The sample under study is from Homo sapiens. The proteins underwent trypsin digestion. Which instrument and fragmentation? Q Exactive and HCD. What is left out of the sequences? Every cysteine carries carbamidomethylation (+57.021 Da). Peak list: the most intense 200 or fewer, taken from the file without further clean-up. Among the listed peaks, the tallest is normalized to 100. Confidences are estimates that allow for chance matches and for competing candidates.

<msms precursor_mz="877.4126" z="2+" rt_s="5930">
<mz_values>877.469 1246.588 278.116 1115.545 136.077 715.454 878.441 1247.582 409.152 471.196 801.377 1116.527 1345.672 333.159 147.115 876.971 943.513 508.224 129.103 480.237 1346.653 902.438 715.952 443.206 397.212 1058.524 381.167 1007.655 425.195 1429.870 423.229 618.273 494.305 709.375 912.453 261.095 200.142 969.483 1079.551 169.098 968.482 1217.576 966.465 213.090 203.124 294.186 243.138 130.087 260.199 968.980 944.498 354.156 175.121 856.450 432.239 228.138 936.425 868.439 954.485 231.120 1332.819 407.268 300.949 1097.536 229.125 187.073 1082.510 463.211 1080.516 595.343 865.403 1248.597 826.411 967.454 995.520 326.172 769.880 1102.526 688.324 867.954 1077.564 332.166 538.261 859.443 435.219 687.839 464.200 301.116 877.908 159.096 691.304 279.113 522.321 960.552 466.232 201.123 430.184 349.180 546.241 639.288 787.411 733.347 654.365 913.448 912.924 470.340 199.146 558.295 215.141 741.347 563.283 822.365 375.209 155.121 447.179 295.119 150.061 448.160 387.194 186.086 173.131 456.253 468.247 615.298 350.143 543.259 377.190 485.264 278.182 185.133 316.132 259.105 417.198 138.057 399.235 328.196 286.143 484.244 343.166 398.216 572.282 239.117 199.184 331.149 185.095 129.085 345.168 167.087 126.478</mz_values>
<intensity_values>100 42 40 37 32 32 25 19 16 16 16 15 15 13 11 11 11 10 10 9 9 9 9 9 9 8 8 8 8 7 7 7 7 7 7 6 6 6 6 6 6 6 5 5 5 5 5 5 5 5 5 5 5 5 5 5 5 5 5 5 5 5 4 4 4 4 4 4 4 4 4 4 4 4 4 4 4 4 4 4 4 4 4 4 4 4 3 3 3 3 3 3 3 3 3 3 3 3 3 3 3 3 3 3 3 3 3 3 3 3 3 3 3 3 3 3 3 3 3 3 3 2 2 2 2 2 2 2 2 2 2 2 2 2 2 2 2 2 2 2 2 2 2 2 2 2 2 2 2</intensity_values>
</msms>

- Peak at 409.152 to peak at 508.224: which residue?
  Taking the difference yields 99.072, in agreement with valine (V), residue mass 99.068.

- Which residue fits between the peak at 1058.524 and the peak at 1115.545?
  The match is glycine (G): gap 57.021, residue mass 57.021.

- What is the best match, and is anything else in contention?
  GGYMVMGDSFNTSLFK
Conf.: confident, 99%

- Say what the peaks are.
  147.115 [y1], 294.186 [y2], 407.268 [y3], 494.305 [y4], 595.343 [y5], 709.375 [y6], 856.450 [y7], 943.513 [y8], 1058.524 [y9], 1115.545 [y10], 1246.588 [y11], 1345.672 [y12], 278.116 [b3], 409.152 [b4], 508.224 [b5], 129.103 [y1-H2O], 130.087 [y1-NH3], 1097.536 [y10-H2O], 136.077 [imm(Y)], 1247.582 [y11 M+1]

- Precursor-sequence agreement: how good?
  The error is +14.5 ppm relative to the theoretical m/z of 877.3998.

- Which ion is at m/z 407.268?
  The identity of the m/z 407.268 peak is y3: the last 3 residues (LFK), charge 1+.

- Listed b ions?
  b3, b4 and b5.